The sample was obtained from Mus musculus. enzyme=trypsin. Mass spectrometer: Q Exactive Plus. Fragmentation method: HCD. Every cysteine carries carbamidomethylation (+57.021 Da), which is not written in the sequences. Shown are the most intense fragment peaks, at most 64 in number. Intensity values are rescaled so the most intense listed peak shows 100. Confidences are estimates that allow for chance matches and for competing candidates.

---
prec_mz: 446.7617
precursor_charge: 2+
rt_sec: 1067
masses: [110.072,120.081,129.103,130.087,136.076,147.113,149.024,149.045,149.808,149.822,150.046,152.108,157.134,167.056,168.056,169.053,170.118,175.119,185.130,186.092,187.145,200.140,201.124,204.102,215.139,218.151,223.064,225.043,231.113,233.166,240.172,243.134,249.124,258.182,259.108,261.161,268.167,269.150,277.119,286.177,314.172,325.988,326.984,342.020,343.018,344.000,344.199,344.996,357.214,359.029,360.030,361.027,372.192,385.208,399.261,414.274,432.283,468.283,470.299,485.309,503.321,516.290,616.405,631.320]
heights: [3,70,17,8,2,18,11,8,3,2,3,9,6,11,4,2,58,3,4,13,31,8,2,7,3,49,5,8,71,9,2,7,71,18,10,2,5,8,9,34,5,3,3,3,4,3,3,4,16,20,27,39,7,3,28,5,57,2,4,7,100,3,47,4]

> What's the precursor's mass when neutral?
(m/z − 1.00728) × 2 = 891.509 Da.

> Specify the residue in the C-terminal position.
K (lysine).

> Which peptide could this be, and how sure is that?
EFLAK(+86.04)AK
Probability correct: 90%
Close rivals: none

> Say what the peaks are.
  120.081 imm. F
  129.103 y1-H2O
  130.087 y1-NH3
  147.113 y1
  157.134 int(LA-CO)
  185.130 int(LA)
  200.140 y2-H2O
  201.124 y2-NH3
  218.151 y2
  233.166 int(FL-CO)
  249.124 a2
  258.182 int(AK(+86.04)-CO)
  259.108 b2-H2O
  261.161 int(FL)
  277.119 b2
  286.177 int(AK(+86.04))
  357.214 int(AK(+86.04)A)
  372.192 b3-H2O
  399.261 int(LAK(+86.04))
  414.274 y3-H2O
  432.283 y3
  470.299 int(LAK(+86.04)A)
  485.309 y4-H2O
  503.321 y4
  616.405 y5

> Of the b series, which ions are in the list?
b2.